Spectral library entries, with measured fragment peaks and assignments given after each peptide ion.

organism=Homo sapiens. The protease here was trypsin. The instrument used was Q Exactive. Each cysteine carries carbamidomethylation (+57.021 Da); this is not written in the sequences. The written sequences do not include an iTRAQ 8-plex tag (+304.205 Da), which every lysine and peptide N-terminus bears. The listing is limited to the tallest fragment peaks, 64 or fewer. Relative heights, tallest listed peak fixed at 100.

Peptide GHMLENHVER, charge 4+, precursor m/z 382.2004
[104.053, 10] [Imm-M];
[106.112, 11];
[107.049, 5];
[108.118, 5];
[110.072, 100] [Imm-H];
[111.055, 3];
[112.087, 2] [Imm-R-NH3];
[132.068, 2];
[133.043, 3];
[136.076, 4];
[139.086, 4];
[141.093, 6];
[141.102, 4];
[143.100, 8];
[145.100, 10];
[145.110, 3];
[147.108, 6];
[150.091, 4];
[152.608, 2];
[153.108, 42];
[158.081, 5];
[158.092, 4] [y1-NH3];
[159.104, 8];
[160.088, 22];
[161.110, 7];
[162.094, 24];
[163.098, 24];
[163.111, 10];
[167.093, 2];
[172.115, 4];
[175.119, 21] [y1];
[179.121, 6];
[181.133, 79];
[188.148, 2];
[195.087, 3];
[201.183, 15];
[203.184, 6];
[205.189, 3];
[217.138, 7];
[219.194, 9];
[220.641, 3];
[221.194, 3];
[221.637, 2];
[236.151, 5];
[245.132, 3];
[250.149, 11] [b2(2+)];
[255.086, 5];
[265.146, 5];
[270.648, 4] [y4(2+)];
[304.161, 9] [y2];
[305.208, 6];
[315.670, 4] [b3(2+)];
[323.220, 5];
[362.230, 25] [b1];
[364.124, 2];
[374.228, 6];
[403.230, 11] [y3];
[440.279, 8];
[451.314, 5];
[471.295, 4] [a2];
[499.289, 10] [b2];
[540.289, 6] [y4];
[654.333, 2] [y5];
[783.374, 3] [y6]
Match probability: 99%

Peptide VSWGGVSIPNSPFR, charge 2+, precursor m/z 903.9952
[110.072, 50];
[130.066, 9];
[136.076, 42];
[138.055, 11];
[139.087, 15];
[141.094, 33];
[141.103, 14];
[143.100, 57];
[145.101, 58];
[145.110, 24];
[147.109, 38];
[149.117, 11];
[157.097, 8];
[159.092, 21] [Imm-W];
[159.104, 15];
[160.087, 21];
[161.111, 14];
[162.095, 21];
[163.098, 31];
[163.111, 20];
[167.082, 9];
[175.119, 30] [y1];
[183.150, 8];
[185.092, 8];
[201.183, 100];
[203.184, 42];
[205.191, 21];
[219.193, 50];
[221.195, 17];
[227.102, 13];
[255.086, 17];
[257.093, 9];
[259.093, 19];
[284.140, 10];
[304.228, 18];
[305.209, 46];
[310.138, 11];
[355.176, 16];
[374.232, 38];
[376.245, 9];
[376.286, 18] [a1];
[402.215, 10] [y3-NH3];
[404.278, 75] [b1];
[418.295, 21];
[419.244, 10] [y3];
[420.237, 9];
[437.245, 13];
[451.315, 44];
[461.300, 9];
[465.240, 31];
[473.302, 14] [b2-H2O];
[491.312, 15] [b2];
[675.378, 9];
[700.343, 14] [y6-NH3];
[717.367, 27] [y6];
[791.436, 11] [b5];
[917.487, 10] [y8];
[1073.585, 11] [y10];
[1130.596, 22] [y11];
[1243.687, 9];
[1316.670, 10] [y12];
[1403.712, 36] [y13];
[1405.697, 9];
[1502.775, 23]
Match probability: 99%

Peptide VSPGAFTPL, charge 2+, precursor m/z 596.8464
[141.093, 1];
[141.102, 1];
[143.101, 4];
[145.100, 6];
[145.110, 2];
[147.108, 3];
[155.081, 3] [internal PG];
[163.110, 1];
[171.112, 3];
[183.149, 3];
[201.181, 3];
[219.191, 4];
[226.118, 4] [internal PGA];
[229.154, 100] [y2];
[249.123, 2] [internal FT];
[259.092, 6];
[304.226, 3];
[305.209, 7] [tag ion];
[323.195, 1];
[330.202, 4] [y3];
[376.282, 6] [a1];
[403.275, 1];
[404.277, 29] [b1];
[418.291, 5];
[463.319, 3] [a2];
[473.301, 13] [b2-H2O];
[491.310, 22] [b2];
[576.360, 1];
[603.375, 1];
[620.353, 1];
[645.381, 10] [b4];
[688.427, 8] [a5];
[715.420, 1];
[716.420, 18] [b5];
[748.403, 1];
[835.493, 4] [a6];
[863.489, 11] [b6];
[920.521, 3];
[936.534, 1] [a7];
[946.525, 3] [b7-H2O];
[964.530, 4] [b7]
Match probability: 99%